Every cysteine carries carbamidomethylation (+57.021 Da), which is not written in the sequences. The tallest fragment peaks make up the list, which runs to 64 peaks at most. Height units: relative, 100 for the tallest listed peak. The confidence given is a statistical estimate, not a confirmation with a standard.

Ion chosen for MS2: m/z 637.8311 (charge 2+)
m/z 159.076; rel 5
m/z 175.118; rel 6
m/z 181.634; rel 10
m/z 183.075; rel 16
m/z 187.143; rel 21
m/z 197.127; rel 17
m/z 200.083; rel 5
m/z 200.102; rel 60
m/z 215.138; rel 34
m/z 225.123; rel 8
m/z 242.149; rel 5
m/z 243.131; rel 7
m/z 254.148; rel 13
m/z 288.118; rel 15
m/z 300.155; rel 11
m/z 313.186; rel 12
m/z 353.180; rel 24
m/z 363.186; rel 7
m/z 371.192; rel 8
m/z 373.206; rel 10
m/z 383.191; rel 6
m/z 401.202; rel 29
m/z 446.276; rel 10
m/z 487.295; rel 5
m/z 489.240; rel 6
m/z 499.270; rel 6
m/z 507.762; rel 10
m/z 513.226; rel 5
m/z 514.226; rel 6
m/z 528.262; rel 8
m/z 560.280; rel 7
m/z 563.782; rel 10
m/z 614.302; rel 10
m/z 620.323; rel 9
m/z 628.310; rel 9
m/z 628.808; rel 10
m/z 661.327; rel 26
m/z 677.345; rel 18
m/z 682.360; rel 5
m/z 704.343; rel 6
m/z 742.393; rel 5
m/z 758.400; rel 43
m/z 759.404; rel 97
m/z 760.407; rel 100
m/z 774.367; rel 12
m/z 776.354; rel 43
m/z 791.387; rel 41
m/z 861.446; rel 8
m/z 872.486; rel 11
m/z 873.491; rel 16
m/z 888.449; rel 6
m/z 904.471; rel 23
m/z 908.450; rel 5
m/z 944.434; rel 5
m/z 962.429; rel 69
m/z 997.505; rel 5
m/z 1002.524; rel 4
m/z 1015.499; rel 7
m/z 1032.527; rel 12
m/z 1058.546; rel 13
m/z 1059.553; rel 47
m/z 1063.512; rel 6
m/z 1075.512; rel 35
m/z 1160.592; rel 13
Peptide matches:
* EIQLNGGSISEK [0.99]
Calculated monoisotopic mass: 1273.6514 Da | Precursor mass error: -2.9 ppm | Cleavages seen: 6 of 11 | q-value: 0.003 | Protein: Large ribosomal subunit protein uL3 (RPL3, P14126) | Location: 180-191 | Organism: Saccharomyces cerevisiae | Precursor neutral mass: 1273.648 Da
Assigned peaks: 215.138 -> a2, 225.123 -> b2-H2O, 243.131 -> b2, 353.180 -> b3-H2O, 363.186 -> y3, 371.192 -> b3, 507.762 -> y10-H2O 2+, 620.323 -> y6, 677.345 -> y7, 774.367 -> y8-NH3, 791.387 -> y8, 904.471 -> y9, 1015.499 -> y10-NH3, 1032.527 -> y10

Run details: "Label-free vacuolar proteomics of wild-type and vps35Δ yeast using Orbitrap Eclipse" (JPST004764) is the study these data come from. The origin of the sample is Saccharomyces cerevisiae. The sample: strain: BY4741; material: isolated vacuoles; genotype: wild type; time: stationary phase. The proteins were cleaved with trypsin. Data were collected with HCD fragmentation on Orbitrap Eclipse.